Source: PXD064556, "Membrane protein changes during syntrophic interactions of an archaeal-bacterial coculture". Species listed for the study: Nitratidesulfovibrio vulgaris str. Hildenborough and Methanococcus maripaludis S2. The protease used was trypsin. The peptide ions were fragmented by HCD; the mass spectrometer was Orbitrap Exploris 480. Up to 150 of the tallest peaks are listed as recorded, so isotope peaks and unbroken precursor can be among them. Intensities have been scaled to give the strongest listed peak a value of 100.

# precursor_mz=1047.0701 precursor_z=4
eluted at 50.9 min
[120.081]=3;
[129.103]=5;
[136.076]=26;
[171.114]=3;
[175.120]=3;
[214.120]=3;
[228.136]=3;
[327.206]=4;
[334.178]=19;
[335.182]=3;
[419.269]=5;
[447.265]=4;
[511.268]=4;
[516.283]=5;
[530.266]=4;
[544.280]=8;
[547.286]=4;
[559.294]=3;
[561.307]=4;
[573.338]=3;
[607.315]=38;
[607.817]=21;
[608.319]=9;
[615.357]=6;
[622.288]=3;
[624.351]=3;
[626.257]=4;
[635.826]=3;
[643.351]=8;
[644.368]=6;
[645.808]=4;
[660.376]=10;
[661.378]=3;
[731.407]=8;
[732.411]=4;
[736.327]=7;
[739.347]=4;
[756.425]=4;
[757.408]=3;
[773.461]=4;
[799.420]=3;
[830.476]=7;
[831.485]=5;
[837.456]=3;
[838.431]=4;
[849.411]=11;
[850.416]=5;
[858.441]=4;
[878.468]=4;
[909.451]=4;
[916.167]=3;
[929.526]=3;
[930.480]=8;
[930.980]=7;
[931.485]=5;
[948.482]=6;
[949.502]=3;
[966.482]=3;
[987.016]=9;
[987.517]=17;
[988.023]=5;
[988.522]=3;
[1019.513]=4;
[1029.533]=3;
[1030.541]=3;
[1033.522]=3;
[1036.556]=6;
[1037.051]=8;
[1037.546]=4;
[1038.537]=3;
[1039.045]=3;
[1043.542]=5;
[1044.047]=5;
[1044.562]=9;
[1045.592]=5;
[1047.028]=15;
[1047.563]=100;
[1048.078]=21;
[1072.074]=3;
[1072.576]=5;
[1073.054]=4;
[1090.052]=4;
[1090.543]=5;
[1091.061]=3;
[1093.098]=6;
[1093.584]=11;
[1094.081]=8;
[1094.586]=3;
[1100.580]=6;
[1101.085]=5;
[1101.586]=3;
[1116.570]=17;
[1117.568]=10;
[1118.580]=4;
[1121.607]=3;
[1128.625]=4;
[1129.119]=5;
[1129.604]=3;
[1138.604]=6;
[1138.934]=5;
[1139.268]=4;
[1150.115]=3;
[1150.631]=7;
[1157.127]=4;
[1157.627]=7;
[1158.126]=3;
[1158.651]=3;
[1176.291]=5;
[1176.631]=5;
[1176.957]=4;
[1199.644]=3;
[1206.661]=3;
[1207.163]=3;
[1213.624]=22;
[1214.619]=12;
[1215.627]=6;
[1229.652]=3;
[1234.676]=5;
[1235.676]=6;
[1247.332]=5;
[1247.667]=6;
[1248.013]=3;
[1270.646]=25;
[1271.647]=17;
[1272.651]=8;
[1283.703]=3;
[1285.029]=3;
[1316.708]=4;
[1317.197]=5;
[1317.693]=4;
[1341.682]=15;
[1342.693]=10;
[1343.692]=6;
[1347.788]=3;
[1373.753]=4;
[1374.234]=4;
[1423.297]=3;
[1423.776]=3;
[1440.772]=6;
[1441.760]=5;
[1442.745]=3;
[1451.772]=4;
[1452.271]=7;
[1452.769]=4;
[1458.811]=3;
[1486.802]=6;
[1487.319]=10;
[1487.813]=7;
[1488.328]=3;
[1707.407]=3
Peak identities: y1 +R at 175.120, y5 at 622.288, y6 +N at 736.327, y7 +L at 849.411, y8 +V at 948.482, y9 +A at 1019.513, y10 +P at 1116.570, y11 +P at 1213.624, y11++ at 607.315, y12 +G at 1270.646, y12++ at 635.826, y13 +A at 1341.682, y20++ at 1090.052, y27++ at 1451.772, b2 +IG at 171.114, b3 +Y at 334.178, b4 +L at 447.265, b5 +N at 561.307, b6 +V at 660.376, b7 +L at 773.461, b23++ at 1316.708, b27++ at 1486.802, b32+++ at 1150.631, y27-H2O++ at 1442.745, b5-NH3 at 544.280, b6-NH3 at 643.351, b7-NH3 at 756.425, a4 at 419.269, internal NV at 214.120, internal LN at 228.136, internal LNV at 327.206, internal PIYH at 511.268, internal PIYHP at 608.319, internal PHEFD at 626.257, internal PHEFDI at 739.347, imm F at 120.081, imm Y at 136.076, b3 13C at 335.182, y11++ 13C at 607.817, b6 13C at 661.378, y7 13C at 850.416, y10 13C at 1117.568, y10 13C2 at 1118.580, y11 13C at 1214.619, y11 13C2 at 1215.627, y12 13C at 1271.647, y12 13C2 at 1272.651, y13 13C at 1342.693, y13 13C2 at 1343.692, y27++ 13C at 1452.271, y27++ 13C2 at 1452.769
First choice: IGYLNVLPIYHPLETGIIPHEFDIVAGPPAVLNNMMAR
How sure: fairly high
PTMs: none; Formula: C194H302N48O51S2; Matched intensity: 42%; Backbone bonds with an ion: 19 of 37; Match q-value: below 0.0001; Species: Nitratidesulfovibrio vulgaris; Order taken from the database: I1-G2, P8-H11, P12-I18, P19-D23, I24-V25, N34-A37